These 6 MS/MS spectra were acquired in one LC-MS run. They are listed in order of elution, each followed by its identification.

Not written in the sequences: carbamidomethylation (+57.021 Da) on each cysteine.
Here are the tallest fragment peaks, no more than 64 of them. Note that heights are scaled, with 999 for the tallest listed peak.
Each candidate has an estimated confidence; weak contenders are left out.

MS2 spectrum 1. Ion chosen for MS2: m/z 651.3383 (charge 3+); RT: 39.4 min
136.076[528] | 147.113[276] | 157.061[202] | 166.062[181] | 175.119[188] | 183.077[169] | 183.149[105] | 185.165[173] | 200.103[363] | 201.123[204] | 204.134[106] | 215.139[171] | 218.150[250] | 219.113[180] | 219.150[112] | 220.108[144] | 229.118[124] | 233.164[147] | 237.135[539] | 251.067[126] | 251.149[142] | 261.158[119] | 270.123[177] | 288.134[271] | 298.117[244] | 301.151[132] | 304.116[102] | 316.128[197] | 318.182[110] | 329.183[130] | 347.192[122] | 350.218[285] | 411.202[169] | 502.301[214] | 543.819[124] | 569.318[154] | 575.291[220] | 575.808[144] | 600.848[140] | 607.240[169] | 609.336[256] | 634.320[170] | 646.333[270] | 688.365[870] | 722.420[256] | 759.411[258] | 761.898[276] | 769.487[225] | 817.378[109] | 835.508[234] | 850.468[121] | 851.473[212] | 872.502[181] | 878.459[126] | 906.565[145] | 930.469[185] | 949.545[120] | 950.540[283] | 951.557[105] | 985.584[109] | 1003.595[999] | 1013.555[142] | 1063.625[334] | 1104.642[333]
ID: EWIFPGAHEDPILVEAK as its M+1 isotope, very high
Fragment matches:
136.076[528] ? | 147.113[276] y1 | 157.061[202] ? | 166.062[181] ? | 175.119[188] ? | 183.077[169] ? | 183.149[105] ? | 185.165[173] ? | 200.103[363] ? | 201.123[204] y2-17 | 204.134[106] ? | 215.139[171] ? | 218.150[250] y2 | 219.113[180] ? | 219.150[112] ? | 220.108[144] ? | 229.118[124] ? | 233.164[147] ? | 237.135[539] ? | 251.067[126] ? | 251.149[142] ? | 261.158[119] ? | 270.123[177] ? | 288.134[271] a2 | 298.117[244] b2-18 | 301.151[132] ? | 304.116[102] ? | 316.128[197] b2 | 318.182[110] ? | 329.183[130] y3-18 | 347.192[122] y3 | 350.218[285] ? | 411.202[169] b3-18 | 502.301[214] ? | 543.819[124] ? | 569.318[154] ? | 575.291[220] ? | 575.808[144] y10^2 | 600.848[140] ? | 607.240[169] ? | 609.336[256] ? | 634.320[170] ? | 646.333[270] ? | 688.365[870] y13^2 | 722.420[256] ? | 759.411[258] ? | 761.898[276] y14^2 | 769.487[225] y7 | 817.378[109] ? | 835.508[234] ? | 850.468[121] ? | 851.473[212] ? | 872.502[181] ? | 878.459[126] ? | 906.565[145] ? | 930.469[185] ? | 949.545[120] ? | 950.540[283] ? | 951.557[105] ? | 985.584[109] ? | 1003.595[999] ? | 1013.555[142] y9 | 1063.625[334] ? | 1104.642[333] ?

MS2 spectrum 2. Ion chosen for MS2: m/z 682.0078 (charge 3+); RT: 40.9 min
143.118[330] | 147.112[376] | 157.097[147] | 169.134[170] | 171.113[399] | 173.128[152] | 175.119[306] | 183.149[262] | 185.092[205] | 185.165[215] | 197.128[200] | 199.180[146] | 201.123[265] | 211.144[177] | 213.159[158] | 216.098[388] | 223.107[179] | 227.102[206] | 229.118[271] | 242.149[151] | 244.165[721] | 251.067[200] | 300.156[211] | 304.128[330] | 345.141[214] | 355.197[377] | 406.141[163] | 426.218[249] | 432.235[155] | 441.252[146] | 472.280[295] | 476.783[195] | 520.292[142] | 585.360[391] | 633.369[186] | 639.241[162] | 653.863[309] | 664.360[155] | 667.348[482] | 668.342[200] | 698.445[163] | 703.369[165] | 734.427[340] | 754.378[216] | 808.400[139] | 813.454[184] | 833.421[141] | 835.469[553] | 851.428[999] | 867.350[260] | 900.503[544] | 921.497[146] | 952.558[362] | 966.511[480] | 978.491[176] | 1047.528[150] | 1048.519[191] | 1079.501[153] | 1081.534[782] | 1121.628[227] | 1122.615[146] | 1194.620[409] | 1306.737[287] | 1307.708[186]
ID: IPVDKEFDTFPSPEFFK as its M+1 isotope, high
Fragment matches:
143.118[330] ? | 147.112[376] y1 | 157.097[147] ? | 169.134[170] ? | 171.113[399] ? | 173.128[152] ? | 175.119[306] ? | 183.149[262] a2 | 185.092[205] ? | 185.165[215] ? | 197.128[200] ? | 199.180[146] ? | 201.123[265] ? | 211.144[177] b2 | 213.159[158] ? | 216.098[388] ? | 223.107[179] ? | 227.102[206] ? | 229.118[271] ? | 242.149[151] ? | 244.165[721] ? | 251.067[200] ? | 300.156[211] ? | 304.128[330] ? | 345.141[214] ? | 355.197[377] ? | 406.141[163] ? | 426.218[249] y7^2 | 432.235[155] ? | 441.252[146] y3 | 472.280[295] ? | 476.783[195] ? | 520.292[142] ? | 585.360[391] ? | 633.369[186] ? | 639.241[162] ? | 653.863[309] ? | 664.360[155] b6-18 | 667.348[482] y5 | 668.342[200] ? | 698.445[163] ? | 703.369[165] ? | 734.427[340] ? | 754.378[216] y6 | 808.400[139] ? | 813.454[184] ? | 833.421[141] y7-18 | 835.469[553] ? | 851.428[999] y7 | 867.350[260] ? | 900.503[544] ? | 921.497[146] ? | 952.558[362] ? | 966.511[480] ? | 978.491[176] ? | 1047.528[150] ? | 1048.519[191] ? | 1079.501[153] ? | 1081.534[782] y9-18 | 1121.628[227] ? | 1122.615[146] ? | 1194.620[409] ? | 1306.737[287] ? | 1307.708[186] ?

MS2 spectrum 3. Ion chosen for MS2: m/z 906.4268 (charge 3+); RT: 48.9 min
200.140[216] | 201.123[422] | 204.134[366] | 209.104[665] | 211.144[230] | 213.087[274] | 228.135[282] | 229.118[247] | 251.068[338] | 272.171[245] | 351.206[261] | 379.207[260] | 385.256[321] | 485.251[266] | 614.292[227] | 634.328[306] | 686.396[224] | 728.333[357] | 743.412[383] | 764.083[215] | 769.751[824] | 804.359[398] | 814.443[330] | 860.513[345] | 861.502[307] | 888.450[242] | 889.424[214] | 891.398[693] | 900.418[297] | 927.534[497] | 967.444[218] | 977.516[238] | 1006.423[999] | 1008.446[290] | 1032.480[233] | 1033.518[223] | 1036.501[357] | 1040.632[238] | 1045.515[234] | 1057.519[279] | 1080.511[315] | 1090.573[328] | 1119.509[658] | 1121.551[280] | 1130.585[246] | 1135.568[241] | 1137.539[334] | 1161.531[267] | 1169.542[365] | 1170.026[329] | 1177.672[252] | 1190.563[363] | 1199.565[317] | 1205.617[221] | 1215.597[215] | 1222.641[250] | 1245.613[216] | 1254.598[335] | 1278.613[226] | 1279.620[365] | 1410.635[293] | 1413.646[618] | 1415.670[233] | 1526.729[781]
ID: HAGLFYDLDEFESGLDRAEEAFGK as its M+1 isotope, high
Fragment matches:
200.140[216] ? | 201.123[422] ? | 204.134[366] y2 | 209.104[665] b2 | 211.144[230] ? | 213.087[274] ? | 228.135[282] ? | 229.118[247] ? | 251.068[338] ? | 272.171[245] ? | 351.206[261] y3 | 379.207[260] b4 | 385.256[321] ? | 485.251[266] ? | 614.292[227] ? | 634.328[306] ? | 686.396[224] ? | 728.333[357] ? | 743.412[383] ? | 764.083[215] ? | 769.751[824] ? | 804.359[398] b7 | 814.443[330] ? | 860.513[345] ? | 861.502[307] ? | 888.450[242] ? | 889.424[214] ? | 891.398[693] y16-18^2 | 900.418[297] y16^2 | 927.534[497] ? | 967.444[218] ? | 977.516[238] ? | 1006.423[999] ? | 1008.446[290] ? | 1032.480[233] b9 | 1033.518[223] ? | 1036.501[357] ? | 1040.632[238] ? | 1045.515[234] ? | 1057.519[279] ? | 1080.511[315] ? | 1090.573[328] ? | 1119.509[658] ? | 1121.551[280] ? | 1130.585[246] ? | 1135.568[241] y10 | 1137.539[334] ? | 1161.531[267] b10 | 1169.542[365] y20^2 | 1170.026[329] ? | 1177.672[252] ? | 1190.563[363] ? | 1199.565[317] ? | 1205.617[221] ? | 1215.597[215] ? | 1222.641[250] ? | 1245.613[216] ? | 1254.598[335] y22^2 | 1278.613[226] ? | 1279.620[365] y12 | 1410.635[293] ? | 1413.646[618] ? | 1415.670[233] ? | 1526.729[781] ?

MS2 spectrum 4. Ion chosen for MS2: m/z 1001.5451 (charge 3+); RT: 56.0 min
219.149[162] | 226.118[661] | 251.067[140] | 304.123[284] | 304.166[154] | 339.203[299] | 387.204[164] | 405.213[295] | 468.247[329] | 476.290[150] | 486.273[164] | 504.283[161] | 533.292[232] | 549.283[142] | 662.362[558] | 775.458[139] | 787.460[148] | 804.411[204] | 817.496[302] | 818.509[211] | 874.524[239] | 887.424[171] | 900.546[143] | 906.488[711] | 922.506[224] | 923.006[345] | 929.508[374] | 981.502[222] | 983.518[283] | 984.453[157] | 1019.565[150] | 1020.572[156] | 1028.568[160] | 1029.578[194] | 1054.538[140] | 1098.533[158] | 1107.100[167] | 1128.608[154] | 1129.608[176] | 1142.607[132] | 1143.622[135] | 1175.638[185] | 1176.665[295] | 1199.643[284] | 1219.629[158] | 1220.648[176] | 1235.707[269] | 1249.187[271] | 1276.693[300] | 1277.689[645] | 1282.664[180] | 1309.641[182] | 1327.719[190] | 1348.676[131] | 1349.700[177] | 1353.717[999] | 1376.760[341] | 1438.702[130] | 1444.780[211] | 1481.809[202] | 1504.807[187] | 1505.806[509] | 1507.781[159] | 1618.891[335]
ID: SLFGVVNATFLADALKPQAQPWLSLGEK as its M+2 isotope, high
Fragment matches:
219.149[162] ? | 226.118[661] ? | 251.067[140] ? | 304.123[284] ? | 304.166[154] internal-FGV | 339.203[299] ? | 387.204[164] b4-18 | 405.213[295] b4 | 468.247[329] ? | 476.290[150] a5 | 486.273[164] b5-18 | 504.283[161] b5 | 533.292[232] y5 | 549.283[142] ? | 662.362[558] ? | 775.458[139] ? | 787.460[148] ? | 804.411[204] ? | 817.496[302] ? | 818.509[211] ? | 874.524[239] ? | 887.424[171] ? | 900.546[143] ? | 906.488[711] ? | 922.506[224] ? | 923.006[345] ? | 929.508[374] y8 | 981.502[222] ? | 983.518[283] ? | 984.453[157] ? | 1019.565[150] ? | 1020.572[156] ? | 1028.568[160] ? | 1029.578[194] ? | 1054.538[140] ? | 1098.533[158] ? | 1107.100[167] y20^2 | 1128.608[154] y10 | 1129.608[176] y10+i | 1142.607[132] y21^2 | 1143.622[135] ? | 1175.638[185] ? | 1176.665[295] ? | 1199.643[284] y22^2 | 1219.629[158] ? | 1220.648[176] ? | 1235.707[269] ? | 1249.187[271] y23^2 | 1276.693[300] ? | 1277.689[645] ? | 1282.664[180] ? | 1309.641[182] ? | 1327.719[190] ? | 1348.676[131] ? | 1349.700[177] ? | 1353.717[999] y12 | 1376.760[341] ? | 1438.702[130] ? | 1444.780[211] ? | 1481.809[202] y13 | 1504.807[187] ? | 1505.806[509] ? | 1507.781[159] ? | 1618.891[335] ?

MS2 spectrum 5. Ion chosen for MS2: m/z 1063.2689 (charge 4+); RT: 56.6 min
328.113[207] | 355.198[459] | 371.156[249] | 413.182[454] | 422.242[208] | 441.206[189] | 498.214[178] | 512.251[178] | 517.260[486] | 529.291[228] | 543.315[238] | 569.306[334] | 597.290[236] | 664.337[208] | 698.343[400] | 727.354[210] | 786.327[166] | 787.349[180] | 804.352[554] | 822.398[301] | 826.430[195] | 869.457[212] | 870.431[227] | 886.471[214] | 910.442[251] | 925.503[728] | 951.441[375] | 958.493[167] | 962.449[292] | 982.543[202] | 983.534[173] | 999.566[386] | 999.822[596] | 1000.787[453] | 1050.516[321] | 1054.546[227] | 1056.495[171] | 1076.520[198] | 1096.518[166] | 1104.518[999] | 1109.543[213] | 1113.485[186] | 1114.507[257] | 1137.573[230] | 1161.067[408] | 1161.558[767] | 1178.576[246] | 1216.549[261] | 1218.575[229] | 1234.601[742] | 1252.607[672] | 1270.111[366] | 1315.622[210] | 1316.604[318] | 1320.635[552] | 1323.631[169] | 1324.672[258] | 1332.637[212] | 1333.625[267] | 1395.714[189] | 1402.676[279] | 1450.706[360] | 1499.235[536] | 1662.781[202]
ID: GPDIDVTKVPDDPPYTAFLGNLSYDVDRDDIFEFFAGK as its M+1 isotope, high
Fragment matches:
328.113[207] internal-PDD | 355.198[459] ? | 371.156[249] ? | 413.182[454] ? | 422.242[208] y4 | 441.206[189] ? | 498.214[178] b5 | 512.251[178] ? | 517.260[486] ? | 529.291[228] ? | 543.315[238] ? | 569.306[334] y5 | 597.290[236] b6 | 664.337[208] ? | 698.343[400] b7 | 727.354[210] ? | 786.327[166] ? | 787.349[180] ? | 804.352[554] ? | 822.398[301] ? | 826.430[195] b8 | 869.457[212] ? | 870.431[227] ? | 886.471[214] ? | 910.442[251] ? | 925.503[728] b9 | 951.441[375] ? | 958.493[167] y8 | 962.449[292] y16^2 | 982.543[202] ? | 983.534[173] ? | 999.566[386] ? | 999.822[596] y26^3 | 1000.787[453] ? | 1050.516[321] ? | 1054.546[227] ? | 1056.495[171] y9-17 | 1076.520[198] y28^3 | 1096.518[166] ? | 1104.518[999] y19^2 | 1109.543[213] ? | 1113.485[186] ? | 1114.507[257] ? | 1137.573[230] b11 | 1161.067[408] y20^2 | 1161.558[767] ? | 1178.576[246] ? | 1216.549[261] ? | 1218.575[229] ? | 1234.601[742] y21^2 | 1252.607[672] b12 | 1270.111[366] y22^2 | 1315.622[210] ? | 1316.604[318] ? | 1320.635[552] y23^2 | 1323.631[169] ? | 1324.672[258] ? | 1332.637[212] b13-17 | 1333.625[267] ? | 1395.714[189] ? | 1402.676[279] ? | 1450.706[360] y25^2 | 1499.235[536] y26^2 | 1662.781[202] y29^2

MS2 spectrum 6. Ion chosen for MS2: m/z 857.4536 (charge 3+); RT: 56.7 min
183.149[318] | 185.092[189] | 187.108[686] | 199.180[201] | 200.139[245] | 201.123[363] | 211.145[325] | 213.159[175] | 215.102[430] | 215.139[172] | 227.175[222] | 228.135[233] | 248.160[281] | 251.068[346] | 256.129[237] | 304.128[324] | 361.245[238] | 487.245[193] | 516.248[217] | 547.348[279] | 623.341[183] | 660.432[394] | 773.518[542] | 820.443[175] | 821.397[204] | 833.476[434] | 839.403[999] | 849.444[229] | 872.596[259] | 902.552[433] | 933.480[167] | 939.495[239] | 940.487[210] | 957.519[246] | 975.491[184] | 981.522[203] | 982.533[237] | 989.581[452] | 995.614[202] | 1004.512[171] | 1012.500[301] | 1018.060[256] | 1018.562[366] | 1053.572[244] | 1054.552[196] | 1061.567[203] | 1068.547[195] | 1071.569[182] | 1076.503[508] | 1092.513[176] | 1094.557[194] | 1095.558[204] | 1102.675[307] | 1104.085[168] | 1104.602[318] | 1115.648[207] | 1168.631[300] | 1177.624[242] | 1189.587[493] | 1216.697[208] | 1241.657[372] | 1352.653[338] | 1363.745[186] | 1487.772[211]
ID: DVFTAAAERDIYTGDAVIISVITK as its M+2 isotope, very high
Fragment matches:
183.149[318] ? | 185.092[189] ? | 187.108[686] a2 | 199.180[201] ? | 200.139[245] ? | 201.123[363] ? | 211.145[325] ? | 213.159[175] ? | 215.102[430] b2 | 215.139[172] ? | 227.175[222] ? | 228.135[233] ? | 248.160[281] y2 | 251.068[346] ? | 256.129[237] ? | 304.128[324] ? | 361.245[238] y3 | 487.245[193] ? | 516.248[217] b5-18 | 547.348[279] y5 | 623.341[183] ? | 660.432[394] y6 | 773.518[542] y7 | 820.443[175] ? | 821.397[204] ? | 833.476[434] ? | 839.403[999] ? | 849.444[229] ? | 872.596[259] y8 | 902.552[433] ? | 933.480[167] ? | 939.495[239] ? | 940.487[210] ? | 957.519[246] ? | 975.491[184] ? | 981.522[203] ? | 982.533[237] y18^2 | 989.581[452] ? | 995.614[202] ? | 1004.512[171] ? | 1012.500[301] ? | 1018.060[256] y19^2 | 1018.562[366] y19^2+i | 1053.572[244] y20^2 | 1054.552[196] ? | 1061.567[203] ? | 1068.547[195] ? | 1071.569[182] ? | 1076.503[508] b10 | 1092.513[176] ? | 1094.557[194] ? | 1095.558[204] b21-18^2 | 1102.675[307] ? | 1104.085[168] y21^2 | 1104.602[318] ? | 1115.648[207] y11 | 1168.631[300] y22-18^2 | 1177.624[242] y22^2 | 1189.587[493] b11 | 1216.697[208] y12 | 1241.657[372] ? | 1352.653[338] b12 | 1363.745[186] ? | 1487.772[211] ?

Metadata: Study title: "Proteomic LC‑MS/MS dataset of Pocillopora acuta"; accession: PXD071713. Taxonomy: Pocillopora acuta. The protease used was trypsin. The instrument was Q Exactive HF, and the fragmentation method was HCD.